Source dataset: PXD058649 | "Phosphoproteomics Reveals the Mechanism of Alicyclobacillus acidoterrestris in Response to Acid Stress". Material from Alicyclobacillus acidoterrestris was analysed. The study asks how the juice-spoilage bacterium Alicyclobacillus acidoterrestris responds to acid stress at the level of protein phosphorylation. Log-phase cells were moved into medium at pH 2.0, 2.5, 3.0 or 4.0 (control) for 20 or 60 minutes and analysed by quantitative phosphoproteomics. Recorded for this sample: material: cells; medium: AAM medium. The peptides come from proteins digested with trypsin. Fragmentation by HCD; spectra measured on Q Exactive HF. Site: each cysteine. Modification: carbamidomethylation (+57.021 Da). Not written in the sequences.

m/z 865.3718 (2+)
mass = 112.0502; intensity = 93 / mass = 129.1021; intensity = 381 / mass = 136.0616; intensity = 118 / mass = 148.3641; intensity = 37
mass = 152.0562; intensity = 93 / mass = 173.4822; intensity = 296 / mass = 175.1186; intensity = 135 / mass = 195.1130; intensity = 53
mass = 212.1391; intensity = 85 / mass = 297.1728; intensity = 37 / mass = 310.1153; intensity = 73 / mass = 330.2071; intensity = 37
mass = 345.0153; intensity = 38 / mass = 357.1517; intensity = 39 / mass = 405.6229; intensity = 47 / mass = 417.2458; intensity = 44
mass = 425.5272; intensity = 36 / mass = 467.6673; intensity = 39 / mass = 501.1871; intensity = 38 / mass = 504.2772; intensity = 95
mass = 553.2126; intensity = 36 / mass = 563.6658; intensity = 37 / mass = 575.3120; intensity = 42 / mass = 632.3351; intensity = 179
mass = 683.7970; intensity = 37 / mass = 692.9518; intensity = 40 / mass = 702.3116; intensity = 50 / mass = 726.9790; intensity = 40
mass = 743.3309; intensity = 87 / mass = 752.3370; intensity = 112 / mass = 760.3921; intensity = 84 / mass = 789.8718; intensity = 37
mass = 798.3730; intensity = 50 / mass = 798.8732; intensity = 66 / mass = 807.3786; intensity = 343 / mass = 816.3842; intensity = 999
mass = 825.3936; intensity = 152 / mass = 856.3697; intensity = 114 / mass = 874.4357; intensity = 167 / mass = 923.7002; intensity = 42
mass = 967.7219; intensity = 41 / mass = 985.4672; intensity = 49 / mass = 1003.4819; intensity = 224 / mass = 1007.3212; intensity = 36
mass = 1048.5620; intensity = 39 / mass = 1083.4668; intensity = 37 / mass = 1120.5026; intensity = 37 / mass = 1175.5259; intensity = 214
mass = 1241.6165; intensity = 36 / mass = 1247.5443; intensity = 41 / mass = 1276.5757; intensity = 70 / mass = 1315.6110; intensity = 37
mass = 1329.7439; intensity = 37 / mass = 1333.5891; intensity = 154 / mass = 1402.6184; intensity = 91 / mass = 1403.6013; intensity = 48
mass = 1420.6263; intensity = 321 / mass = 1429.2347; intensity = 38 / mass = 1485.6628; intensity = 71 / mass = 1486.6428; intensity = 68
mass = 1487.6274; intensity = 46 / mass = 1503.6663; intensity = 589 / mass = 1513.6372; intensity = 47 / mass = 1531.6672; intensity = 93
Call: KT(+79.97)SGTGDENQGASLER - toss-up, 60%; KTS(+79.97)GTGDENQGASLER - toss-up, 40%
Positional isomers that this scan does not fully resolve.
Measured neutral mass: 1728.729 Da
Peaks accounted for (first sequence): 175.1186 (y(1)); 417.2458 (y(3)); 504.2772 (y(4)); 575.3120 (y(5)); 632.3351 (y(6)); 760.3921 (y(7)); 874.4357 (y(8)); 1003.4819 (y(9)); 1175.5259 (y(11)); 1276.5757 (y(12)); 1333.5891 (y(13)); 1420.6263 (y(14)); 310.1153 (b(2)); 985.4672 (y(9)-H2O); 1402.6184 (y(14)-H2O); 1403.6013 (y(14)-NH3); 1503.6663 (y(15)-H3PO4); 752.3370 (y(15)-H3PO4++); 212.1391 (b(2)-H3PO4); 816.3842 (parent-H3PO4++); 856.3697 (parent-H2O++)